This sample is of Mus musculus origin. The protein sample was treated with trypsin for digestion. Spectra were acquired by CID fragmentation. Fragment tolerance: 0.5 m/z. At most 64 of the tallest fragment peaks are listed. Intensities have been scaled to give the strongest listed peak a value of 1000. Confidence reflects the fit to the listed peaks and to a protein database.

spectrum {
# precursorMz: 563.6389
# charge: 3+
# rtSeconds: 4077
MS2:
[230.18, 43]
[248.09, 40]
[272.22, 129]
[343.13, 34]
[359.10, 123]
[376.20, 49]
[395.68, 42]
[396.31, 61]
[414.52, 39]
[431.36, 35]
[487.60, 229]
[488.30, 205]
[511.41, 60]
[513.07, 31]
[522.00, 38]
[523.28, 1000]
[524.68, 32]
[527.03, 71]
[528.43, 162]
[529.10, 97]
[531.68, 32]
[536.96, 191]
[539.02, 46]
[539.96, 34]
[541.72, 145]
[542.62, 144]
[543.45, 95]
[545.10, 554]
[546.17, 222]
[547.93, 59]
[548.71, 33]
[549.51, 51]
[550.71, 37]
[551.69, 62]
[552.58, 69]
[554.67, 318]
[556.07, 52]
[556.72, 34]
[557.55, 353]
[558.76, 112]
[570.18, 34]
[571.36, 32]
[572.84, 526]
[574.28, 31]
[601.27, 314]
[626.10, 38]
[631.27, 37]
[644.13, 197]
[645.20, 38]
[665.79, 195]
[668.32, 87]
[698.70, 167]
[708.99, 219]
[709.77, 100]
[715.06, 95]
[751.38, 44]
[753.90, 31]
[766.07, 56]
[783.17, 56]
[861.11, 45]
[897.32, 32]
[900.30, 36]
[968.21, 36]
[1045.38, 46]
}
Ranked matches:
* (tmt)-LASGSSELAVGESPR [99%]
Bond coverage: 7 of 14; Protein match: Sorting nexin 7 (Snx7, F8WI30); Residues: 6-20; Organism: Mus musculus; Neutral mass: 1687.895 Da; Stretches of unproven order: A2-L8, P14-R15
Matched peaks: 545.10 y5, 572.84 b10++, 557.55 precursor-H2O+++, 601.27 b11++, 487.60 b8++, 546.17 y5 iso1, 488.30 y4, 644.13 y6, 665.79 b12++, 272.22 y2, 359.10 y3, 715.06 y7, 1045.38 b9, 343.13 b1